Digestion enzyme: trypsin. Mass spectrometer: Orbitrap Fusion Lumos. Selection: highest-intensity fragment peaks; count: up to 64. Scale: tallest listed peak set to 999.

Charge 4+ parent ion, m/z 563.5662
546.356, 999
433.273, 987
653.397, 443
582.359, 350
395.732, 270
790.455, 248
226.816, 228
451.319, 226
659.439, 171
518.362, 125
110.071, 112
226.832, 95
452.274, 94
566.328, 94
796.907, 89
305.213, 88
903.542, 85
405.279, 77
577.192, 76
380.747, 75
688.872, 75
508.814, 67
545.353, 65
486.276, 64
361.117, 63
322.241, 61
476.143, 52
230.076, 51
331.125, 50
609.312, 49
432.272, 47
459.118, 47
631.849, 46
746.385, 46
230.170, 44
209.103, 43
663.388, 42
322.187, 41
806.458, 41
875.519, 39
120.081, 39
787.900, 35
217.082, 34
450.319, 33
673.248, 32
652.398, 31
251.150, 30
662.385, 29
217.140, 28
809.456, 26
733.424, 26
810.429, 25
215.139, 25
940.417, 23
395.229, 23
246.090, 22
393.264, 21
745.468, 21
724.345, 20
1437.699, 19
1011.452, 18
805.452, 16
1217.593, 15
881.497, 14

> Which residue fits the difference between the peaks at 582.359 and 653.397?
The difference is 71.038, which corresponds to alanine (A), residue mass 71.037.

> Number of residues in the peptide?
The peptide has 14 residues.

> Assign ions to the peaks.
  546.36 b2
  433.27 b1
  653.40 y3
  582.36 y2
  395.73 y4++
  790.46 y4
  451.32 y1
  659.44 b3
  518.36 a2
  110.07 imm. H
  452.27 y5++
  566.33 y7++
  796.91 y11++
  305.21 tag ion
  903.54 y5
  405.28 a1
  688.87 y9++
  508.81 y6++
  361.12 DNM internal
  476.14 DNMD internal
  230.08 DN internal
  331.13 TDN internal
  631.85 y8++
  746.39 y10++
  209.10 HA internal
  322.19 LHA internal
  875.52 b5
  787.90 y11-H2O++
  217.08 TD internal
  251.15 LH internal
  215.14 LT internal
  246.09 NM internal

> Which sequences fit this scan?
(+304.21)-QLLTDNMDILHAMK(+304.21)
Certainty: 99%
Also possible: none in contention

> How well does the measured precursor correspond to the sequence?
The theoretical m/z is 563.5663, which gives an error of -0.2 ppm.